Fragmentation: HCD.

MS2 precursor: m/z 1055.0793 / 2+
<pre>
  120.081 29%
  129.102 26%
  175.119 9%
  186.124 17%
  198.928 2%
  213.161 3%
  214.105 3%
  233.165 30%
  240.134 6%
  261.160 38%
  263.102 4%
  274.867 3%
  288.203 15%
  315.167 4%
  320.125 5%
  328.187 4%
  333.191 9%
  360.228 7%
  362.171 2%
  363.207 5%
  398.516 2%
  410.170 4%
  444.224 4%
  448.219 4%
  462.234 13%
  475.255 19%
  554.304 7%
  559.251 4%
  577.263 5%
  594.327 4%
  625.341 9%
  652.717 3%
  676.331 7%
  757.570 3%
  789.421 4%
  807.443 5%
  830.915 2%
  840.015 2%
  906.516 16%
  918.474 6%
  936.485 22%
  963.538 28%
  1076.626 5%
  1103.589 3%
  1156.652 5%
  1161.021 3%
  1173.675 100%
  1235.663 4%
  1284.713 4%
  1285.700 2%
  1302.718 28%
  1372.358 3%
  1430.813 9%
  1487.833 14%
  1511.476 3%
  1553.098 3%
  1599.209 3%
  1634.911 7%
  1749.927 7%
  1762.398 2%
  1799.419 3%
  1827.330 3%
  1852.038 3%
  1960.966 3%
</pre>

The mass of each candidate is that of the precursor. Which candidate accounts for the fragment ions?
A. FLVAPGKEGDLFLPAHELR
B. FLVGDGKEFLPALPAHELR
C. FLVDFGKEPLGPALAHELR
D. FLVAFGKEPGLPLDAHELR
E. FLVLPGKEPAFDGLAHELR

Option C. b and y ion matches: 7 for A, 8 for B, 18 for C, 7 for D and 7 for E.

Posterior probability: 99%
Assigned peaks:
  1173.675 y11
  261.160 b2
  233.165 a2
  120.081 Imm-F
  963.538 y9
  1302.718 y12
  936.485 b8
  475.255 b4
  186.124 int GK
  906.516 y8
  288.203 y2
  1487.833 y14
  462.234 int FGKE
  625.341 y5
  1430.813 y13
  175.119 y1
  333.191 int FGK
  1634.911 y15
  1749.927 y16
  554.304 y4
  360.228 b3
  918.474 b8-H2O
  1156.652 y11-NH3
  1076.626 y10
  807.443 b7
  320.125 int DFG
  448.219 int DFGK
  315.167 int GKE
  328.187 int LVD
  1284.713 y12-H2O
  263.102 int DF
  213.161 int LV
  362.171 int VDF
  1285.700 y12-NH3